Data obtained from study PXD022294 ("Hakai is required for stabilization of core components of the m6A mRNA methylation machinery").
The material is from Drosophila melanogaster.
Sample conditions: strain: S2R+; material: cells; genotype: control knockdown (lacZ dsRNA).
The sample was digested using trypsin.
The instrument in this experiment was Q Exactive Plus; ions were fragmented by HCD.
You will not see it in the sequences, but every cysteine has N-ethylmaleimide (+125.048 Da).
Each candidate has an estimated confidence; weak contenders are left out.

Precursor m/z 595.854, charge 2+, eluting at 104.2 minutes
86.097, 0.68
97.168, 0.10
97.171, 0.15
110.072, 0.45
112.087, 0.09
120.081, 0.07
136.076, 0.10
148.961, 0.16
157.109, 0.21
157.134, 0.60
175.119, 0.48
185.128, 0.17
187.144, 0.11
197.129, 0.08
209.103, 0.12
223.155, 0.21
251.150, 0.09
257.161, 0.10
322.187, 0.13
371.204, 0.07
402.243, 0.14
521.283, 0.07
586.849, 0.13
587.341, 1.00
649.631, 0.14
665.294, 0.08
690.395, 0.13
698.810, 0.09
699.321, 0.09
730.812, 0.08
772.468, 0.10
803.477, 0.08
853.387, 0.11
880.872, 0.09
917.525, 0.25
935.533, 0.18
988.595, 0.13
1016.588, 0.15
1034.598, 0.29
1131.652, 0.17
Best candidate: RVYASILNVR
ID confidence: almost certain, 99%
Chemical formula: C53H91N17O14 | Calculated mass: 1189.6931 Da | Explained intensity: 56% | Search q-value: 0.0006 | Neutral mass: 1189.693 Da | Order taken from the database: A4-I6
Matched peaks: prec-NH3++ (587.341), imm L/I (86.097), y1 (175.119), y9 (1034.598), b8 (917.525), y1-H2O (157.109), y8 (935.533), b9 (1016.588), b7++ (402.243), b6 (690.395), prec-H2O++ (586.849), a9 (988.595), imm Y (136.076), y7 (772.468), y2-NH3 (257.161), imm R-NH3 (112.087), b7 (803.477), y3-NH3 (371.204)